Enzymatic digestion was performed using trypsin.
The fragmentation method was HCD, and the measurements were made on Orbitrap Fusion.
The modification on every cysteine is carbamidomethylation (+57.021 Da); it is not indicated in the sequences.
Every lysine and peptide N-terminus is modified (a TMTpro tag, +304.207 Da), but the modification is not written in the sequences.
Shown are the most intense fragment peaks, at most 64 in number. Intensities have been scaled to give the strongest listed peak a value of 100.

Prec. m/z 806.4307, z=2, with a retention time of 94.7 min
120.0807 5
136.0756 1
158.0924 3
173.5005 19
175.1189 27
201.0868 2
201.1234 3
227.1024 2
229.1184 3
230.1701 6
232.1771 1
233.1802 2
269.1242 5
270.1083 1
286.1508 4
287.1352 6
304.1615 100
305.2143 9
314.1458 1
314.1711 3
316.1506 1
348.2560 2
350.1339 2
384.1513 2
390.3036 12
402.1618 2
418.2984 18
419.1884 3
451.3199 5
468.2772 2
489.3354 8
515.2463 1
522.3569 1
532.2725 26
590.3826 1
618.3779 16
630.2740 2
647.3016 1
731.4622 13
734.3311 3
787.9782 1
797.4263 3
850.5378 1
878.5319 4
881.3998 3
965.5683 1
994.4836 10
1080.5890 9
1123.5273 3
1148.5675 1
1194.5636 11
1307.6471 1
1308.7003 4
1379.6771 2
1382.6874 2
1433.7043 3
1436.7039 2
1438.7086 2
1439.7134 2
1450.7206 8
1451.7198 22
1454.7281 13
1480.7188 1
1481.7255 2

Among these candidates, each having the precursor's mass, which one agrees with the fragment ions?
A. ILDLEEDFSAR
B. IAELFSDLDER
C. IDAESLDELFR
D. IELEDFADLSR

Answer: B
Count of matched b and y ions: 3 for A, 18 for B, 3 for C and 3 for D.

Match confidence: almost certain
Explained peaks: 120.08 immonium F; 158.09 y1-NH3; 175.12 y1; 201.09 int. AE; 201.12 int. DL-CO; 229.12 int. DL; 286.15 y2-H2O; 287.14 y2-NH3; 304.16 y2; 305.21 cleaved tag; 314.17 int. AEL; 316.15 int. SDL; 350.13 int. FSD; 390.30 a1; 402.16 y3-NH3; 418.30 b1; 419.19 y3; 489.34 b2; 515.25 y4-NH3; 532.27 y4; 590.38 a3; 618.38 b3; 630.27 y5-NH3; 647.30 y5; 731.46 b4; 734.33 y6; 797.43 prec-H2O++; 850.54 a5; 878.53 b5; 881.40 y7; 965.57 b6; 994.48 y8; 1080.59 b7; 1123.53 y9; 1194.56 y10; 1308.70 b9